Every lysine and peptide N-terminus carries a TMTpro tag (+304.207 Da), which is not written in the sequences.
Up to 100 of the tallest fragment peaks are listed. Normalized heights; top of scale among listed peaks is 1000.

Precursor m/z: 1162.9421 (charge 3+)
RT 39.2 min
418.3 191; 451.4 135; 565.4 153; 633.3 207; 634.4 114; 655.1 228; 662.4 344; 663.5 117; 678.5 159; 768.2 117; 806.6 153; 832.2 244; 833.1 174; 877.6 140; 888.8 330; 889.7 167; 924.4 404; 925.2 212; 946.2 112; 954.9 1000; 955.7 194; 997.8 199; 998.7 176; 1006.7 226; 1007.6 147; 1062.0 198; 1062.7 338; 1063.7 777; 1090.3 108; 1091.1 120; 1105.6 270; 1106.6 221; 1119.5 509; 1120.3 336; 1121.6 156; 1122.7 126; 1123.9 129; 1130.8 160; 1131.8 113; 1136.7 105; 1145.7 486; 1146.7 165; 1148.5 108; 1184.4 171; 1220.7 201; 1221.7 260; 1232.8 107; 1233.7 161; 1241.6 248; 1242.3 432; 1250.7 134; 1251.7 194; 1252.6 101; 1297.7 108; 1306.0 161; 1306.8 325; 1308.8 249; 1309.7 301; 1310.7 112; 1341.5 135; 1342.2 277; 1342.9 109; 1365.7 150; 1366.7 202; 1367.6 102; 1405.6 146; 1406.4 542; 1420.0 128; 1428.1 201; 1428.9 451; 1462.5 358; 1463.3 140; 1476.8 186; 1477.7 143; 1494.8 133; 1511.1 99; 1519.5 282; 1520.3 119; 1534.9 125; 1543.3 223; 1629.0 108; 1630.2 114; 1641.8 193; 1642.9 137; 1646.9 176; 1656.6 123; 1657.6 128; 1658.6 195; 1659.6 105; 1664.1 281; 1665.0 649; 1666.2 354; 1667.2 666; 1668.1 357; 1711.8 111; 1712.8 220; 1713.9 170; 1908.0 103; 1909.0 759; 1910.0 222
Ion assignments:
m/z 451.4: y1
m/z 565.4: y2
m/z 678.5: y3
m/z 806.6: y4
m/z 877.6: y5
m/z 1006.7: y6
m/z 1121.6: y7
m/z 1250.7: y8
m/z 1365.7: y9
m/z 1711.8: y12
m/z 1090.3: y16^2
m/z 1428.1: y19^2
m/z 633.3: b3
m/z 1308.8: b6
m/z 655.1: b6^2
m/z 1534.9: b8
m/z 768.2: b8^2
m/z 832.2: b9^2
m/z 888.8: b10^2
m/z 924.4: b11^2
m/z 997.8: b12^2
m/z 1062.0: b13^2
m/z 1119.5: b14^2
m/z 1241.6: b16^2
m/z 1306.0: b17^2
m/z 1341.5: b18^2
m/z 1233.7: y8-NH3
m/z 1145.7: y17-H2O^2
m/z 1405.6: b7 or b19^2
m/z 634.4: b3 iso1
m/z 1007.6: y6 iso1
m/z 1122.7: y7 iso1
Leading candidate: VNDNKEPEQIAFQDEDEAQLNK, 0.99
Mods: only the fixed ones
Calculated mass: 3485.8096 Da
Explained intensity: 28%
Bond coverage: 16 of 21
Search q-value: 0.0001
Protein's organism: Homo sapiens
Neutral mass: 3485.804 Da
Order taken from the database: V1-D3, N4-E6, P7-E8

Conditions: Species of origin: Homo sapiens. Protease: trypsin. MS instrument: Orbitrap Fusion Lumos | fragmentation: CID. Low-resolution MS/MS; allow 0.5 m/z on fragment masses.